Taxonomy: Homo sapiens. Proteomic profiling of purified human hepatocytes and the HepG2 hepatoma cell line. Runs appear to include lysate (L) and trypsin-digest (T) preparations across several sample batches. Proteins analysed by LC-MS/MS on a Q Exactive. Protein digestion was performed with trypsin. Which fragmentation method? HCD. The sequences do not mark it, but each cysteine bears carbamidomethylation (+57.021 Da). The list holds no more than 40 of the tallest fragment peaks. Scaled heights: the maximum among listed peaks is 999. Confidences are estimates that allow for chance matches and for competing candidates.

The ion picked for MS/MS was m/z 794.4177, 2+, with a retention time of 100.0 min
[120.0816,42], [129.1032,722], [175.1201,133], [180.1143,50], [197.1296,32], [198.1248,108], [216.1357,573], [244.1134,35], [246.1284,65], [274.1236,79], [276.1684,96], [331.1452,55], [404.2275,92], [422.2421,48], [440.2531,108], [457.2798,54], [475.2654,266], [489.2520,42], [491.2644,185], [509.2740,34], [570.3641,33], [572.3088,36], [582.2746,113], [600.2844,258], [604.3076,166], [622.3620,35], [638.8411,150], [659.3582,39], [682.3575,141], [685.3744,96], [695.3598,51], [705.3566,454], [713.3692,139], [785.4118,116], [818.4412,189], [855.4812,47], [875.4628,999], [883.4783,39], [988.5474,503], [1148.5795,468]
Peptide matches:
* [Gln->pyro-Glu]-QISKCLGLTEAQTR (99%)
Mass error: +7.7 ppm | Bond coverage: 12 of 13 | Protein's organism: Homo sapiens | Residues the ladder does not order: Q1-I2
Fragment annotation:
175.12	y1
197.13	a2
198.12	int SK-H2O
216.14	int SK
246.13	int CL-CO
274.12	int CL
276.17	y2
331.15	int CLG
404.23	y3
422.24	b4-H2O
440.25	b4
475.27	y4
489.25	int ISKC
582.27	b5-H2O
600.28	b5
604.31	y5
638.84	y11²⁺
682.36	y12²⁺
685.37	a6
695.36	b6-H2O
705.36	y6
713.37	b6
785.41	prec-H2O²⁺
818.44	y7
855.48	a8
875.46	y8
883.48	b8
988.55	y9
1148.58	y10